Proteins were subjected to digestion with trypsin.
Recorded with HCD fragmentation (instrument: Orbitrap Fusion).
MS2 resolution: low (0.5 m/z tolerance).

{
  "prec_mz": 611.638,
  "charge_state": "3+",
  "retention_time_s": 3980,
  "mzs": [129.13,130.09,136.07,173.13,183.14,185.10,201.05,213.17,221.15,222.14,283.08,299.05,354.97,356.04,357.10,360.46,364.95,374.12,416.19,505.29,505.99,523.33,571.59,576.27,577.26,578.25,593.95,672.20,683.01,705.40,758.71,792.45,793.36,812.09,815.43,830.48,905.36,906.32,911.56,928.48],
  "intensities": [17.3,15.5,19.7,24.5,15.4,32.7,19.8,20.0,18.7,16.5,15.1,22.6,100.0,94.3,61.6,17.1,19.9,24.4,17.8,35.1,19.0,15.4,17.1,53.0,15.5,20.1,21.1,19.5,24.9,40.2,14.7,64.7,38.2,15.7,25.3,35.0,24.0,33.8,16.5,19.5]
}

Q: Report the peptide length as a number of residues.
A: A total of 18 residues.

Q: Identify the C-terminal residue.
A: The residue is arginine (R).

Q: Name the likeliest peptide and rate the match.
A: VLDVGC(cam)GGGILSEAMAQR, almost certain, 99%

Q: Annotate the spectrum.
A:
- a2+, 185.10
- b2+, 213.17
- y3+, 374.12
- y4+, 505.29
- y5+, 576.27
- y5+ 13C, 577.26
- y6+, 705.40
- y7+, 792.45
- y7+ 13C, 793.36
- b9+, 815.43
- y8+, 905.36
- b10+, 928.48

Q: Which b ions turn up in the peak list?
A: b2, b9 and b10.

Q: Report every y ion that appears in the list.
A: y3, y4, y5, y6, y7 and y8.

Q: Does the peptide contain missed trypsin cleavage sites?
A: No.